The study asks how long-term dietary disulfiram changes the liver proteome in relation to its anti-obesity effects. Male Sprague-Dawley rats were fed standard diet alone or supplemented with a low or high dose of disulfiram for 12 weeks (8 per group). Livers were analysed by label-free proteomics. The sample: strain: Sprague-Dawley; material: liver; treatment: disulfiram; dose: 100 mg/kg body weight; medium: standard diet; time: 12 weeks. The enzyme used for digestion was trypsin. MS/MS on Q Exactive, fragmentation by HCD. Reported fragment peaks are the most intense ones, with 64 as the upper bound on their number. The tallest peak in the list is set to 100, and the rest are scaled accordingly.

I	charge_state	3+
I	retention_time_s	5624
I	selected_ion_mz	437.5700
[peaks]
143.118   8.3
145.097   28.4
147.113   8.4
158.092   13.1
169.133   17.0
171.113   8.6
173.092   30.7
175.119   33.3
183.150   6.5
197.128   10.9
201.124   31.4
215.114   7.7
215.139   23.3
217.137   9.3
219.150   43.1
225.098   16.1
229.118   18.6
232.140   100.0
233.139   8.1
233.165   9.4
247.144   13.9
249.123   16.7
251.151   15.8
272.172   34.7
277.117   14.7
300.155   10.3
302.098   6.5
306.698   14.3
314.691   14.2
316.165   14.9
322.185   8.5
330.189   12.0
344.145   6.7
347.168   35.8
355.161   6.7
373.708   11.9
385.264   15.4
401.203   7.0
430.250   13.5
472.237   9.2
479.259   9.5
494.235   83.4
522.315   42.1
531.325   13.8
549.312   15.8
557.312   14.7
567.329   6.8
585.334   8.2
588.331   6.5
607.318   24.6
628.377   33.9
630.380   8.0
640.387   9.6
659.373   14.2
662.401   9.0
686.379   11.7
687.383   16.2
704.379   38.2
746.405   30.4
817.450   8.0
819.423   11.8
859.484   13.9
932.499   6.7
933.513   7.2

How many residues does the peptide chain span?
Residue count: 11.

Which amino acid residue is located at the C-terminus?
R, that is, arginine.

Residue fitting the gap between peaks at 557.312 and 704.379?
Observed difference: 147.067. Matching residue: phenylalanine (F). Residue mass: 147.068.

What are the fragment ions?
| m/z | ion |
|---|---|
| 175.119 | y1 +R |
| 232.140 | y2 +G |
| 347.168 | y3 +D |
| 494.235 | y4 +F |
| 607.318 | y5 +I |
| 557.312 | b5 |
| 704.379 | b6 +F |
| 158.092 | y1-NH3 |
| 215.114 | y2-NH3 |
| 197.128 | b2-CH4SO |
| 316.165 | internal PAF |

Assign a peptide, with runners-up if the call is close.
M[+15.9949]LKPAFIFDGR (confidence 0.99)
Further peaks fit a co-eluting peptide: TAVEAADDIISHHLPR/4 at m/z 436.98, with b2 173.092, y2 272.172, b4 401.203, b5 472.237, y4 522.315, y5 659.373, y6 746.405, y7 859.484